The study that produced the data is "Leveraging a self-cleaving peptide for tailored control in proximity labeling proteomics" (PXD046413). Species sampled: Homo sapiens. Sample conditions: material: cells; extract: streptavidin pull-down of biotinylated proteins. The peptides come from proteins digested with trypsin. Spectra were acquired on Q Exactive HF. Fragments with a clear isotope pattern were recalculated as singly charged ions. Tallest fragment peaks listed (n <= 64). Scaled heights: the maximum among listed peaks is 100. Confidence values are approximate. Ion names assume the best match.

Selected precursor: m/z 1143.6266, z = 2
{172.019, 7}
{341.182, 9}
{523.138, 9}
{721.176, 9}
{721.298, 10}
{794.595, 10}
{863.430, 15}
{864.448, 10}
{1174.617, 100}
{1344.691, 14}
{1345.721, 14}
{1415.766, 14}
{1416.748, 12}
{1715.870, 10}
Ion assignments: y8 = 863.430; y11 +PTL = 1174.617; y14 +AGI = 1415.766; b4-H2O = 341.182
Suggested sequence: IASSIVAQTAGIPTLPW(+3.99)SGSGLR [doubtful, 35%] / another sequence or form [leaning, 65%]
Measured neutral mass: 2285.239 Da